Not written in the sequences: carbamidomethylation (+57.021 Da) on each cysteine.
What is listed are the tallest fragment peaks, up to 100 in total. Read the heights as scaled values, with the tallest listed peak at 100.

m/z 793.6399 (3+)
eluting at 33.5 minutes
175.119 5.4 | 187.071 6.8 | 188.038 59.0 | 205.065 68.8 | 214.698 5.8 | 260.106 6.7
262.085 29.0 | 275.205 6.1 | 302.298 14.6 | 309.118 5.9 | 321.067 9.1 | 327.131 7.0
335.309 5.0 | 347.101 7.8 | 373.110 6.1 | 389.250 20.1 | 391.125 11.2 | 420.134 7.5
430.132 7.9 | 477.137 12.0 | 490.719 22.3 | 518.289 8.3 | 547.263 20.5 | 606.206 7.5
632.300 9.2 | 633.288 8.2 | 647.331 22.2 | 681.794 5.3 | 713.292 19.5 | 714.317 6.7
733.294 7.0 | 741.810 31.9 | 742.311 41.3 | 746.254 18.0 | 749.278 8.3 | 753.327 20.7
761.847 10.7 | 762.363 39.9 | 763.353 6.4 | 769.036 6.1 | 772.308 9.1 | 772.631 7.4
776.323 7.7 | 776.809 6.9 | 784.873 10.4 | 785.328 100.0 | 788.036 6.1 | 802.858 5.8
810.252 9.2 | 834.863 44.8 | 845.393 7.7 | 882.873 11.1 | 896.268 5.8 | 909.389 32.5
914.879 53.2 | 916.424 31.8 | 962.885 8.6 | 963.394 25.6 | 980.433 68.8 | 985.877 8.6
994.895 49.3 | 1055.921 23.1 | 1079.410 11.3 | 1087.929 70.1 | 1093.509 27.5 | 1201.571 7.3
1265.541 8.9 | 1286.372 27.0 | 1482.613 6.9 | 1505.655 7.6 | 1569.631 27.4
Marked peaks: y2 275.21, y3 389.25, y4 518.29, y5 647.33, y6 762.36, y7 909.39, y8 980.43, y8^2+ 490.72, y9 1093.51, y9^2+ 547.26, y11^2+ 633.29, y12^2+ 713.29, y13 1482.61, y13^2+ 741.81, y14 1569.63, y14^2+ 785.33, y15^2+ 834.86, y16^2+ 914.88, y17^2+ 994.90, y19^2+ 1087.93, b2 205.07, b3 262.09, b4 391.13, b7 810.25, b12 1286.37, y7-CH4SO 845.39, y8-NH3 963.39, y11-CH4SO 1201.57, y13-NH3^2+ 733.29, y14-CH4SO 1505.66, y14-CH4SO^2+ 753.33, y14-H2O^2+ 776.32, y14-NH3^2+ 776.81, y15-CH4SO^2+ 802.86, y16-CH4SO^2+ 882.87, y17-CH4SO^2+ 962.89, y17-H2O^2+ 985.88, y19-CH4SO^2+ 1055.92, y19-NH3^2+ 1079.41, b4-CH4SO 327.13, b4-H2O 373.11, b7-CH4SO 746.25, precursor-CH4SO^3+ 772.31, int GE 187.07, int CV 260.11, int CC 321.07, int GEC 347.10, int CCV 420.13, y13^2+ M+1 742.31
What it could be: {"GM(ox)GECCVSGCGDIAM(ox)DEENKK": 0.99}
Mods: oxidation on M2 and oxidation on M15
Calculated monoisotopic mass: 2377.8953 Da
Explained intensity: 82%
Bond coverage: 17 of 20
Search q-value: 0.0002
Neutral mass: 2377.898 Da
Residues whose order the peaks leave open: G1-M2, G11-D12

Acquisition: The proteins had been digested by trypsin.